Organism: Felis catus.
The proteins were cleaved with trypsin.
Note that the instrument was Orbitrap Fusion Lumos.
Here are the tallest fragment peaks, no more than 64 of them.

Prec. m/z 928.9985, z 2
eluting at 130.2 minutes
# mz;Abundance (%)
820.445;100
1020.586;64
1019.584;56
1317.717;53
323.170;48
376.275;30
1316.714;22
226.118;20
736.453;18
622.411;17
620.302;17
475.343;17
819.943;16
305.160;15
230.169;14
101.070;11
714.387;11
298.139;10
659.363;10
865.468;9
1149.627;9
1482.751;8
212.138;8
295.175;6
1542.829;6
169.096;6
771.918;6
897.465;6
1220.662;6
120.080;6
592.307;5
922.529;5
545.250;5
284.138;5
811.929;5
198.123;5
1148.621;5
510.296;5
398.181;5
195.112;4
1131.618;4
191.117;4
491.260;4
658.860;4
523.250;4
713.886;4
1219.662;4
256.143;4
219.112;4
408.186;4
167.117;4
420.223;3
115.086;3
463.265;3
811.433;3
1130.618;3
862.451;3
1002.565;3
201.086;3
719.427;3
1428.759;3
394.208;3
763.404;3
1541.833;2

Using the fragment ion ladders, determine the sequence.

Precursor record: m/z 928.9985 | charge 2+ | neutral mass 1855.982 Da.

y series, reading in from the C-terminus, initial value water plus a proton (19.018):
y1 376.275: +357.257 = K(+229.16)
y2 475.343: +99.068 = V
y3 622.411: +147.068 = F
y4 736.453: +114.042 = N
y5 922.529: +186.076 = W
y6 1019.584: +97.055 = P
y7 1148.621: +129.037 = E
y8 1219.662: +71.041 = A
y9 1316.714: +97.052 = P
y11 1541.833: +225.119 = a gap that may be P + Q (this step gives no order)
From the last y ion to the whole peptide (MH+): 315.16 = unidentified residues

Reading, N- to C-terminus: [315.16 Da][225.119 Da]PAEPWNFVK[TMT6plex] (unresolved stretches are given as masses).

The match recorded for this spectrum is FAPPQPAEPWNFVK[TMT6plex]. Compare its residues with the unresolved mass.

FAP accounts for the 315.16 gap (calc. 315.158).
PQ accounts for the 225.119 gap (calc. 225.111).
Its calculated mass is 1855.982 Da, and the precursor gives 1855.982.

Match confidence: near certain, 99%
Marked peaks: immonium Q at 101.07; immonium F at 120.08; a2 at 191.12; b2 at 219.11; whole tag at 230.17; internal PAE at 298.14; internal PPQ at 323.17; y1 at 376.28; internal APPQ at 394.21; internal PWN at 398.18; internal PPQP at 420.22; y2 at 475.34; internal PPQPA at 491.26; internal PQPAE at 523.25; internal PWNF at 545.25; internal PPQPAE at 620.30; y3 at 622.41; y9^2+ at 658.86; y10-H2O^2+ at 713.89; y4-NH3 at 719.43; y4 at 736.45; y12-NH3^2+ at 811.43; y12-NH3^2+ iso1 at 811.93; y12^2+ at 819.94; y5 at 922.53; y6-NH3 at 1002.57; y6 at 1019.58; y6 iso1 at 1020.59; y7-H2O at 1130.62; y7 at 1148.62; y8 at 1219.66; y8 iso1 at 1220.66; y9 at 1316.71; y11 at 1541.83